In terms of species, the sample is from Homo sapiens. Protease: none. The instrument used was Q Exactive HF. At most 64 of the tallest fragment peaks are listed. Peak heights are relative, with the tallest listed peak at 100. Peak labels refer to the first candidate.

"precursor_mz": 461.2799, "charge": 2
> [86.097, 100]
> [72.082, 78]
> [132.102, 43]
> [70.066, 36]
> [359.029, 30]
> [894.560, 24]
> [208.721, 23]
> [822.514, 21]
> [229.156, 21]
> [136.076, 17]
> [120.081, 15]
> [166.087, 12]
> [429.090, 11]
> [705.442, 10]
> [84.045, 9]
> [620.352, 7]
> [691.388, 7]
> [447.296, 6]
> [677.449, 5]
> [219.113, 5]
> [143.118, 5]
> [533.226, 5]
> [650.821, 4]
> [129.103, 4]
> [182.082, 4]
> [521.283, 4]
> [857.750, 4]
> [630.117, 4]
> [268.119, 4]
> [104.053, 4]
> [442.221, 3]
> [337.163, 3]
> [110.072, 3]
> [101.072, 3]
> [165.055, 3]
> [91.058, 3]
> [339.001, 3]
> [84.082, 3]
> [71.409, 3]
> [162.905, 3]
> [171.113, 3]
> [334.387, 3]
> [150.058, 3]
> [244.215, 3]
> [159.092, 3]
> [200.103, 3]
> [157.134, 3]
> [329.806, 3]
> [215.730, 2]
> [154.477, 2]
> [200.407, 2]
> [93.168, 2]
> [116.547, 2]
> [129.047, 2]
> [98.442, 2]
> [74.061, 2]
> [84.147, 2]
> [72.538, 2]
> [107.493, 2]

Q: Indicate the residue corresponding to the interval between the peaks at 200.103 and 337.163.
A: Difference 137.060, in line with histidine (H) (residue mass 137.059).

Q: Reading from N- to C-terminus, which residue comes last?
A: Leucine or isoleucine [L/I].

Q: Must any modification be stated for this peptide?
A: None.

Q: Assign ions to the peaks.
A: y1 +L = 132.102 | b2 +AQ = 200.103 | b3 +H = 337.163 | b5 +IA = 521.283 | b6 +V = 620.352 | b7 +A = 691.388 | AV-CO internal = 143.118 | AV internal = 171.113 | immonium V = 72.082 | immonium Q-NH3 = 84.045 | immonium L/I = 86.097 | immonium Q = 101.072 | immonium H = 110.072

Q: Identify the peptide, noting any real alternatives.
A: AQHIAVAVL
Reliability: confident, 98%